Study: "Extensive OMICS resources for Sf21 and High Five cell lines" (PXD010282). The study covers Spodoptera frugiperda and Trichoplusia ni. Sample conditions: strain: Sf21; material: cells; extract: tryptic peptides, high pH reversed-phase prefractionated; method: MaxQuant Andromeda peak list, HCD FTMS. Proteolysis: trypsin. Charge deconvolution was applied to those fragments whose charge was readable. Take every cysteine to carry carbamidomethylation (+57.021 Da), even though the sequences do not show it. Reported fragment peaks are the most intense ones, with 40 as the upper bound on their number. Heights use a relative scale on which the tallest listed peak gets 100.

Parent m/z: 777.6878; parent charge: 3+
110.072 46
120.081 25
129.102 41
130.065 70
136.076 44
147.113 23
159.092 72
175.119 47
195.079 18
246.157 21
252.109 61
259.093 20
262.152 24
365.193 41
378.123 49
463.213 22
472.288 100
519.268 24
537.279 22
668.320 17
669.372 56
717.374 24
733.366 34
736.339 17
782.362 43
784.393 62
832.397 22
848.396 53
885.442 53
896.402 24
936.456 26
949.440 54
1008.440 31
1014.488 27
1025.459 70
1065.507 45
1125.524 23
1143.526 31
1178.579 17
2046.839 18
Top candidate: NHLTAMNWGVEETN[+0.9840]GGM[+15.9949]PLSR (very high, 99%)
Mods: deamidation on N14 and oxidation on M17; Molecular formula: C97H151N29O34S2; Calculated mass: 2330.0420 Da; Share of listed intensity explained: 65%; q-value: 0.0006
Peaks accounted for:
110.072: imm. H
159.092: imm. W
175.119: y1
252.109: b2
259.093: internal-EE
262.152: y2
365.193: b3
472.288: y4
519.268: b5-H2O
537.279: b5
668.320: b6
669.372: y7-CH4SO
733.366: y7
782.362: b7
784.393: y8-CH4SO
848.396: y8
885.442: y9-CH4SO
949.440: y9
1008.440: b9-NH3
1014.488: y10-CH4SO
1025.459: b9
1143.526: y11-CH4SO